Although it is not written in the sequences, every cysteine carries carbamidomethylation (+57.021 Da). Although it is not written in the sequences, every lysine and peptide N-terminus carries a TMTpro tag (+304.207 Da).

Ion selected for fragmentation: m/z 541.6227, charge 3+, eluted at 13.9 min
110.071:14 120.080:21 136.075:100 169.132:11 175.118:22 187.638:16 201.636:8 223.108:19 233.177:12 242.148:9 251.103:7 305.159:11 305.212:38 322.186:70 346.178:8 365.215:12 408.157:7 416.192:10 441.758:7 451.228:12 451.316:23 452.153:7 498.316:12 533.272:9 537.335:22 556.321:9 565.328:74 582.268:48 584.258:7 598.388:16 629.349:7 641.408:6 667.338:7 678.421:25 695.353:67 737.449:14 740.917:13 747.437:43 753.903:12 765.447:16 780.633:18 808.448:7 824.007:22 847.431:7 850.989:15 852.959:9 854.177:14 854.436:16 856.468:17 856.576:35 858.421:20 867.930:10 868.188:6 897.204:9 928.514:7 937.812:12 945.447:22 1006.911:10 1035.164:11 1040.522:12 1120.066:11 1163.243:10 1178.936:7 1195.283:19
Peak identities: 175.12: y1 | 322.19: y2 | 451.23: y3 | 582.27: y4 | 695.35: y5 | 858.42: y6 | 945.45: y7 | 565.33: b2 | 678.42: b3 | 765.45: b4 | 928.51: b5 | 305.16: y2-17 | 1040.52: y8-18 | 747.44: b4-18 | 537.34: a2 | 737.45: a4 | 223.11: internal SY-28 | 251.10: internal SY | 408.16: internal MEF | 120.08: immonium F | 136.08: immonium Y | 305.21: whole tag
Ranked matches:
1. PYLSYLMEFR: 99%
Modifications: only the fixed ones; Formula: C71[13C]7H116N14[15N]2O19S; Calculated mass: 1621.8499 Da; Bonds covered: 8 of 9; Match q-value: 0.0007; Species: Homo sapiens; Precursor neutral mass: 1621.846 Da; Order taken from the database: P1-Y2

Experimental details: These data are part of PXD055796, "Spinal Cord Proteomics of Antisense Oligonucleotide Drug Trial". Material from Homo sapiens was analysed. Urea lysis, LysC/trypsin digestion, HLB desalting, TMT labelling with a pooled internal standard per batch, high-pH reversed-phase offline fractionation, nano C18 180-min gradient, data-dependent HCD MS/MS on Orbitrap Astral. Sample details: run type: fraction series; material: spinal cord tissue; extract: high-pH reversed-phase peptide fraction; fraction: 28. The peptides come from proteins digested with trypsin. How were the spectra acquired? On Orbitrap Astral, using HCD.